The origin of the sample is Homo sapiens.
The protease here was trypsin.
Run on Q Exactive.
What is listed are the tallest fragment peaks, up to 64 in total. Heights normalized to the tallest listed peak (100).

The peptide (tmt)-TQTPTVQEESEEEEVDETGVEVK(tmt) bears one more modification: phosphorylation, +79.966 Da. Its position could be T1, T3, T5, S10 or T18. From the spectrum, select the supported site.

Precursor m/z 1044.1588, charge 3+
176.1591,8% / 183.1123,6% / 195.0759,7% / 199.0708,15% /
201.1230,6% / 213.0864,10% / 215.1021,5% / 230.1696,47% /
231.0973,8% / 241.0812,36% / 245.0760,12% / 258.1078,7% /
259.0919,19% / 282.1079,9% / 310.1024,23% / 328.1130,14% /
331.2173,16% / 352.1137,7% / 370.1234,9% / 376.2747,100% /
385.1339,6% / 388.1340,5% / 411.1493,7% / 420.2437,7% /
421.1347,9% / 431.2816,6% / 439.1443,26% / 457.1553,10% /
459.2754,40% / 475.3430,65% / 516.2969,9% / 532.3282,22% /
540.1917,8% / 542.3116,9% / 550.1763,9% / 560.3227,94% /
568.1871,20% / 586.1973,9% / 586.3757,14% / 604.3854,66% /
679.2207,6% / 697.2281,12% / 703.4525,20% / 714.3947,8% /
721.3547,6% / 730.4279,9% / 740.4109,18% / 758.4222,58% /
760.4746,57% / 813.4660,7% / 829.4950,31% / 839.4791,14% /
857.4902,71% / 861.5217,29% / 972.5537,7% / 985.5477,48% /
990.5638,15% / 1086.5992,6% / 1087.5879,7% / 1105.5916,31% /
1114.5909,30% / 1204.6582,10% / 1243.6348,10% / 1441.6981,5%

Site = S10; peptide = (tmt)-TQTPTVQEES(ph)EEEEVDETGVEVK(tmt). S10 accounts for b5+ at 758.4222, b6+ at 857.4902 and b7+ at 985.5477, which T5 cannot do. The modification must be on S10, not on T3, to fit b3+ at 560.3227, b5+ at 758.4222 and b6+ at 857.4902. There is a fit between y6+ at 861.5217, y7+ at 990.5638 and y8+ at 1105.5916 and S10, and none between y6+ at 861.5217, y7+ at 990.5638 and y8+ at 1105.5916 and T18.

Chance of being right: 0.99
Identified fragments:
| m/z | ion |
|---|---|
| 376.2747 | y1+ |
| 560.3227 | b3+ |
| 857.4902 | b6+ |
| 604.3854 | y3+ |
| 475.3430 | y2+ |
| 758.4222 | b5+ |
| 760.4746 | y5+ |
| 985.5477 | b7+ |
| 230.1696 | cleaved tag |
| 459.2754 | b2+ |
| 241.0812 | internal-EE-H2O |
| 829.4950 | a6+ |
| 1105.5916 | y8+ |
| 1114.5909 | b8+ |
| 861.5217 | y6+ |
| 532.3282 | a3+ |
| 703.4525 | y4+ |
| 259.0919 | internal-EE |
| 740.4109 | b5-H2O+ |
| 331.2173 | b1+ |
| 990.5638 | y7+ |
| 586.3757 | y3-H2O+ |
| 839.4791 | b6-H2O+ |
| 245.0760 | internal-DE |
| 213.0864 | internal-ET-H2O |
| 1243.6348 | b9+ |
| 1204.6582 | y9+ |
| 370.1234 | internal-EEE-H2O |
| 730.4279 | a5+ |
| 542.3116 | b3-H2O+ |
| 231.0973 | internal-ET |
| 1087.5879 | y8-H2O+ |
| 972.5537 | y7-H2O+ |
| 258.1078 | internal-QE |
| 183.1123 | internal-TV-H2O |
| 201.1230 | internal-TV |
| 1086.5992 | a8+ |
| 431.2816 | a2+ |
| 215.1021 | internal-VD |
| 388.1340 | internal-EEE |
| 1441.6981 | b11-H3PO4+ |